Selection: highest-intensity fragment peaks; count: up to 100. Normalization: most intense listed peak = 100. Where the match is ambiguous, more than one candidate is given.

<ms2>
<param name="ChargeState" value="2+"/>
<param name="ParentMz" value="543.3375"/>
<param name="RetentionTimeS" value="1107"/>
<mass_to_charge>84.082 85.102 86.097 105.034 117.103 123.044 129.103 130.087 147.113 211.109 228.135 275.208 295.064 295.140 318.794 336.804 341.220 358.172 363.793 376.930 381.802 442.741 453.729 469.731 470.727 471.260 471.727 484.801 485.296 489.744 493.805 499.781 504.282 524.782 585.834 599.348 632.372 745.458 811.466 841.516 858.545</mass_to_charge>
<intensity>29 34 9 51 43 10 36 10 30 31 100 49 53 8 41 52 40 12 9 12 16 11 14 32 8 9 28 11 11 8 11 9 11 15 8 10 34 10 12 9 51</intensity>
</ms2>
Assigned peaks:
ion	m/z
imm. K-NH3	84.082
imm. L/I	86.097
y(1)-H2O	129.103
y(1)-NH3	130.087
y(1)	147.113
b(2)-NH3	211.109
b(2)	228.135
y(2)	275.208
b(3)	341.220
int. KND	358.172
int. IKND	471.260
y(8)-H2O²⁺	484.801
y(8)-NH3²⁺	485.296
y(8)²⁺	493.805
y(4)	504.282
y(5)	632.372
y(6)	745.458
b(7)	811.466
y(7)-NH3	841.516
y(7)	858.545
Sequence: VQLIKNDKK
P(correct): 0.99
Mods: none
Chemical formula: C48H88N14O14
Calculated monoisotopic mass: 1084.6604 Da
Error: +0.0 ppm
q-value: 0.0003
Source protein: 40S ribosomal protein S23, putative (Tc00.1047053504181.20, Q4DTQ1)
Organism: Trypanosoma cruzi
Order not fixed by the main ion series: N6-D7

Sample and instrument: Species in the dataset: Leishmania tarentolae and Trypanosoma cruzi strain CL Brener. The protein sample was treated with trypsin for digestion. Instrument of acquisition: Q Exactive.